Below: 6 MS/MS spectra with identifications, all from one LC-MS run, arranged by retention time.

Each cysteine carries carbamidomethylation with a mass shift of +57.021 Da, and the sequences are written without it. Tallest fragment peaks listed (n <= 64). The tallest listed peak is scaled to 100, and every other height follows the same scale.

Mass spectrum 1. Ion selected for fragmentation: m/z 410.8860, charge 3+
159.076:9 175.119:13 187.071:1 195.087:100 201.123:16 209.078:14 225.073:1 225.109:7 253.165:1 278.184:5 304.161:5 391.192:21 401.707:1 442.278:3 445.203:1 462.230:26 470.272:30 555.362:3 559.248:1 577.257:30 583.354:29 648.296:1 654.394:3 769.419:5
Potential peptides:
  LRAELADASER (confidence 0.99)
Intensity explained: 56%
Marked peaks:
159.076 9 internal AS
175.119 13 y(1)
187.071 1 internal AD
195.087 100 n/a
201.123 16 n/a
209.078 14 n/a
225.073 1 n/a
225.109 7 n/a
253.165 1 b(2)-NH3
278.184 5 n/a
304.161 5 y(2)
391.192 21 y(3)
401.707 1 n/a
442.278 3 a(4)
445.203 1 y(4)-NH3
462.230 26 y(4)
470.272 30 b(4)
555.362 3 a(5)
559.248 1 y(5)-H2O
577.257 30 y(5)
583.354 29 b(5)
648.296 1 y(6)
654.394 3 b(6)
769.419 5 b(7)

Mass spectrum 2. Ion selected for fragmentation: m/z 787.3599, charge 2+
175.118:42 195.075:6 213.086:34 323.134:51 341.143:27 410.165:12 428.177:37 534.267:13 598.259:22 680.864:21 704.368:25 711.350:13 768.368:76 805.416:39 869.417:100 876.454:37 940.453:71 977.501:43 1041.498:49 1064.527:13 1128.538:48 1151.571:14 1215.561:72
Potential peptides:
  DTQTSTATGIEM(ox)FR (confidence 0.99)
Intensity explained: 73%
Marked peaks:
175.118 42 y(1)
195.075 6 n/a
213.086 34 n/a
323.134 51 n/a
341.143 27 n/a
410.165 12 n/a
428.177 37 b(4)-H2O
534.267 13 y(4)-CH4SO
598.259 22 y(4)
680.864 21 n/a
704.368 25 y(6)-CH4SO
711.350 13 y(5)
768.368 76 y(6)
805.416 39 y(7)-CH4SO
869.417 100 y(7)
876.454 37 y(8)-CH4SO
940.453 71 y(8)
977.501 43 y(9)-CH4SO
1041.498 49 y(9)
1064.527 13 y(10)-CH4SO
1128.538 48 y(10)
1151.571 14 n/a
1215.561 72 n/a

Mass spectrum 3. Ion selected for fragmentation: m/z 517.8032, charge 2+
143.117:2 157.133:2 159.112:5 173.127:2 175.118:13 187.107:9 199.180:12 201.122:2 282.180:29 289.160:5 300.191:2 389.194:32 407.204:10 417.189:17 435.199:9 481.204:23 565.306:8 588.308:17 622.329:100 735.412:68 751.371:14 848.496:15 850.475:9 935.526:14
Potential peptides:
  VSILGYVQR (confidence 0.99)
Intensity explained: 64%
Marked peaks:
143.117 2 n/a
157.133 2 n/a
159.112 5 a(2)
173.127 2 internal SI-CO
175.118 13 y(1)
187.107 9 b(2)
199.180 12 n/a
201.122 2 internal SI
282.180 29 b(3)-H2O
289.160 5 n/a
300.191 2 b(3)
389.194 32 n/a
407.204 10 n/a
417.189 17 n/a
435.199 9 n/a
481.204 23 n/a
565.306 8 y(4)
588.308 17 n/a
622.329 100 y(5)
735.412 68 y(6)
751.371 14 n/a
848.496 15 y(7)
850.475 9 n/a
935.526 14 y(8)

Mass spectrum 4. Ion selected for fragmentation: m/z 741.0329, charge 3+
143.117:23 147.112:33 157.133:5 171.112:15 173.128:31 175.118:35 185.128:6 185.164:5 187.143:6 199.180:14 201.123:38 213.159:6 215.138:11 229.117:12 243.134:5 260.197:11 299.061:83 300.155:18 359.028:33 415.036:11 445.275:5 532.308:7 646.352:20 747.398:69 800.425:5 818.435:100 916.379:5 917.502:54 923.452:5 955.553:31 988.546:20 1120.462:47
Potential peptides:
  SGETEDTTIADLAVATNSGQIK (confidence 0.90)
Intensity explained: 66%
Marked peaks:
143.117 23 internal AV-CO
147.112 33 y(1)
157.133 5 internal IA-CO
171.112 15 internal AV
173.128 31 n/a
175.118 35 n/a
185.128 6 internal IA
185.164 5 n/a
187.143 6 internal TI-CO
199.180 14 n/a
201.123 38 internal DL-CO
213.159 6 n/a
215.138 11 internal TI
229.117 12 internal DL
243.134 5 n/a
260.197 11 y(2)
299.061 83 n/a
300.155 18 internal IAD
359.028 33 n/a
415.036 11 n/a
445.275 5 y(4)
532.308 7 y(5)
646.352 20 y(6)
747.398 69 y(7)
800.425 5 y(8)-H2O
818.435 100 y(8)
916.379 5 b(9)-H2O
917.502 54 y(9)
923.452 5 n/a
955.553 31 n/a
988.546 20 y(10)
1120.462 47 b(11)

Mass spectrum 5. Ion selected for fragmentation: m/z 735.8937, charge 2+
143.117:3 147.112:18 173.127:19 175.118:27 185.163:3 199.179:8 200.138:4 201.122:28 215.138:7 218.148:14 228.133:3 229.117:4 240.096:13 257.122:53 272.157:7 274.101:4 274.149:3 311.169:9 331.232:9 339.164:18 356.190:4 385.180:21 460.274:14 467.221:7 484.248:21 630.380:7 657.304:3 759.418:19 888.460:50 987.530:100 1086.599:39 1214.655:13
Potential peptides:
  GAQQVVEEAVEIAK (confidence 0.99)
Intensity explained: 80%
Marked peaks:
143.117 3 n/a
147.112 18 y(1)
173.127 19 n/a
175.118 27 n/a
185.163 3 n/a
199.179 8 n/a
200.138 4 y(2)-H2O
201.122 28 y(2)-NH3
215.138 7 n/a
218.148 14 y(2)
228.133 3 internal QV
229.117 4 internal VE
240.096 13 b(3)-NH3
257.122 53 b(3)
272.157 7 n/a
274.101 4 n/a
274.149 3 n/a
311.169 9 n/a
331.232 9 y(3)
339.164 18 n/a
356.190 4 internal QQV
385.180 21 b(4)
460.274 14 y(4)
467.221 7 b(5)-NH3
484.248 21 b(5)
630.380 7 y(6)
657.304 3 n/a
759.418 19 y(7)
888.460 50 y(8)
987.530 100 y(9)
1086.599 39 y(10)
1214.655 13 y(11)

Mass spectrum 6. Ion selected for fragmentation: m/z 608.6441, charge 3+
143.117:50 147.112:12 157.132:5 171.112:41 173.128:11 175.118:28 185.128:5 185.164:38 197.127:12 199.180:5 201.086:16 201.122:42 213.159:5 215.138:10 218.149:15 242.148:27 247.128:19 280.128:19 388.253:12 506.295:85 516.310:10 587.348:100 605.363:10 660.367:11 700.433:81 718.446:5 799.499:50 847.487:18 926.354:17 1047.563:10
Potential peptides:
  MNETYTEGVVLAQGLAK (confidence 0.99)
Intensity explained: 67%
Marked peaks:
143.117 50 internal GL-CO
147.112 12 y(1)
157.132 5 internal LA-CO
171.112 41 internal GL
173.128 11 n/a
175.118 28 n/a
185.128 5 internal LA
185.164 38 internal VL-CO
197.127 12 n/a
199.180 5 n/a
201.086 16 n/a
201.122 42 y(2)-NH3
213.159 5 internal VL
215.138 10 n/a
218.149 15 y(2)
242.148 27 internal GLA
247.128 19 n/a
280.128 19 n/a
388.253 12 y(4)
506.295 85 n/a
516.310 10 y(5)
587.348 100 y(6)
605.363 10 n/a
660.367 11 n/a
700.433 81 y(7)
718.446 5 n/a
799.499 50 y(8)
847.487 18 n/a
926.354 17 b(8)
1047.563 10 n/a

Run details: Sample details: organism: Homo sapiens; material: dental calculus (ancient). enzyme=trypsin. The data come from Q Exactive HF.